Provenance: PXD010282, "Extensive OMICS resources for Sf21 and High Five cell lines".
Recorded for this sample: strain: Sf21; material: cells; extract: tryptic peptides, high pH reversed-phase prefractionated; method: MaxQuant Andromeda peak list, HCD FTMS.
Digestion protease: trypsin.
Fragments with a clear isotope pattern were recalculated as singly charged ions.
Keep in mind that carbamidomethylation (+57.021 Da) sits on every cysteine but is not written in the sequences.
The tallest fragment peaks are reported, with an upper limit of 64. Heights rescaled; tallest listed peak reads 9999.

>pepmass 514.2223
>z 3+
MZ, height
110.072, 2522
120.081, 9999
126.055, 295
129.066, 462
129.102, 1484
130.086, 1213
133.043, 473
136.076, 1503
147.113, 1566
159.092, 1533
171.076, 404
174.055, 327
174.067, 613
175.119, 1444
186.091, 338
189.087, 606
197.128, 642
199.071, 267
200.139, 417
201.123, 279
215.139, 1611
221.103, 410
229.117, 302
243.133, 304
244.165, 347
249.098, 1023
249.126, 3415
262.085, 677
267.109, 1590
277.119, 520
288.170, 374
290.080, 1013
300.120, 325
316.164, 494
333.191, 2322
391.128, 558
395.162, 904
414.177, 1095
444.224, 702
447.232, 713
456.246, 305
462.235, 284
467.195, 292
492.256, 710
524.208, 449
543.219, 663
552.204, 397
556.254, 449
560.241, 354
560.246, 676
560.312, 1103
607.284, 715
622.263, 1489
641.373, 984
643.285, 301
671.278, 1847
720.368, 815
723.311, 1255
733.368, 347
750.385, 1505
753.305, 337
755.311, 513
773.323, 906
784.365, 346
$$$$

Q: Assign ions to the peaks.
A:
110.072 imm H
120.081 imm F
129.102 y1-H2O
130.086 y1-NH3
133.043 imm C(cam)
147.113 y1
159.092 imm W
249.098 int EH-H2O
249.126 a2
262.085 int TC
267.109 int EH
277.119 b2
290.080 int CE
316.164 y2-NH3
333.191 y2
391.128 int TCE
414.177 b3
444.224 y3-H2O
462.235 y3
524.208 int EHEQ
543.219 b4
622.263 y4
643.285 a5
671.278 b5
723.311 y5

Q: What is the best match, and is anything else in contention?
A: FEHEQFTCEWK (very strong, 99%)

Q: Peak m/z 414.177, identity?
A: The peak at m/z 414.177 is assigned to b3, which represents the first 3 residues (FEH), charge 1+.

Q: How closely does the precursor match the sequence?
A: By calculation the m/z is 514.2224, which means an error of -0.1 ppm.

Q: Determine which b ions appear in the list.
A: b2, b3, b4 and b5.

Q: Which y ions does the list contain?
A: y1, y2, y3, y4 and y5.